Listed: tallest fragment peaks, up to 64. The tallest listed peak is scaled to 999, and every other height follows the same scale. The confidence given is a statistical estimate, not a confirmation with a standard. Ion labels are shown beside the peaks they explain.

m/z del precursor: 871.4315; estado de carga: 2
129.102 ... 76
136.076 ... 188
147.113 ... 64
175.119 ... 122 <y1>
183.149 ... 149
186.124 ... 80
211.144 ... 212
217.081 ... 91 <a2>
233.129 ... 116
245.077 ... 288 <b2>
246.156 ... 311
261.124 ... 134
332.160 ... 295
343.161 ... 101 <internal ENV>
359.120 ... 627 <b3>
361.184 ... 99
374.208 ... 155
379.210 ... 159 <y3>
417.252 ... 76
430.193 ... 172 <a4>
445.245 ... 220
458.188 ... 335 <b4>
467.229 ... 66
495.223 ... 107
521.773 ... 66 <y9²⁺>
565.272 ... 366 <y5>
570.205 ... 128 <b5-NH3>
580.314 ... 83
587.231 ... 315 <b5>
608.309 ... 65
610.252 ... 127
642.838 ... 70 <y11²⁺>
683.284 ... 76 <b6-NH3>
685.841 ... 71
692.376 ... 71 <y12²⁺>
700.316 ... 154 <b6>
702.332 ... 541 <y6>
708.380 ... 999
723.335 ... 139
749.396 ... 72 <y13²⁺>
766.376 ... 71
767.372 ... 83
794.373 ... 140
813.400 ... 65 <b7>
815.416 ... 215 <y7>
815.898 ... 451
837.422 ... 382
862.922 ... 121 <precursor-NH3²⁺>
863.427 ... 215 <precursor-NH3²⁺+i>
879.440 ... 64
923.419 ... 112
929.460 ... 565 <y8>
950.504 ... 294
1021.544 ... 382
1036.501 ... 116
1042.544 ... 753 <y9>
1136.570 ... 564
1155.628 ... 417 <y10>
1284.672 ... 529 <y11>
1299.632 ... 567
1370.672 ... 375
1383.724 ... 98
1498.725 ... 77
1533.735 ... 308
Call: DENVEILNIHGEGFR, probability 99%
Chemical formula: C75H116N22O26; Explained intensity: 46%; Bond coverage: 11 of 14; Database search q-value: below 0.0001; Source protein: Two component transcriptional regulator, winged helix family (Celly_3283, F0RF83); Organism: Cellulophaga lytica; Observed mass: 1740.848 Da

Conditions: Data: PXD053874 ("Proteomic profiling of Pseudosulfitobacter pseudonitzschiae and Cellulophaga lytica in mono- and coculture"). Species listed for the study: Cellulophaga lytica and Pseudosulfitobacter pseudonitzschiae. Experimental condition: material: cells from agar colonies; medium: RMAR agar (1.2% agar). enzyme=trypsin. Instrument used: Orbitrap Exploris 480. Fragmentation used: HCD.